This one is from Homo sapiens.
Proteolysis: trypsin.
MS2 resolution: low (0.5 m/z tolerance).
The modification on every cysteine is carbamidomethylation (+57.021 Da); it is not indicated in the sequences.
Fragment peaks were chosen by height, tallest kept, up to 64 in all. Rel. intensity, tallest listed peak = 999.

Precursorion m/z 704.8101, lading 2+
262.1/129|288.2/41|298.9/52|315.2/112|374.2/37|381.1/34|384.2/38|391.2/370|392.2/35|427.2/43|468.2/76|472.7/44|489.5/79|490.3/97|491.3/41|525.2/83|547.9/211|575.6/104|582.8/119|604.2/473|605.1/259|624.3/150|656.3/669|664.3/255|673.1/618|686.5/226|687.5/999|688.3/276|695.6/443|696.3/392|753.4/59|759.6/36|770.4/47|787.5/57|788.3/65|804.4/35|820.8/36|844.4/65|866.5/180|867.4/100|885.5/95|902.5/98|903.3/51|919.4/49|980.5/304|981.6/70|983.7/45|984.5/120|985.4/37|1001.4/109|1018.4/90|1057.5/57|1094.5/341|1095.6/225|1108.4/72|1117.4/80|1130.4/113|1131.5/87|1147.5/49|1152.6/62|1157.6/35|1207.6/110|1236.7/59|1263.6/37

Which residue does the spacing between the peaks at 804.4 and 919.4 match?
The gap equals 115.0 and corresponds to aspartate (D), which has a residue mass of 115.0.

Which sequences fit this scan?
1) SNLNNNM[Oxidation]DVESR (0.99)

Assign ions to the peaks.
{"y2": 262.1, "b3": 315.2, "y3-NH3": 374.2, "y3": 391.2, "y3 isotope": 392.2, "y4": 490.3, "y4 isotope": 491.3, "b5-H2O": 525.2, "y9++": 547.9, "y10++": 604.2, "parent-H2O++": 695.6, "b7-NH3": 787.5, "b7": 804.4, "y7": 866.5, "y7 isotope": 867.4, "b8-NH3": 902.5, "b8-NH3 isotope": 903.3, "b8": 919.4, "y8": 980.5, "y8 isotope": 981.6, "b9-NH3": 1001.4, "b9": 1018.4, "y9": 1094.5, "y9 isotope": 1095.6, "b10-NH3": 1130.4, "b10-NH3 isotope": 1131.5, "b10": 1147.5, "y10": 1207.6}

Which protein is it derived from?
Protein transport protein Sec16A (SEC16A, O15027), residues 1710 to 1721.

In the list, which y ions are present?
y2, y3, y4, y7, y8, y9 and y10.

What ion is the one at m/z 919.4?
The ion at m/z 919.4 is b8, corresponding to the first 8 residues (SNLNNNMD), charge 1+.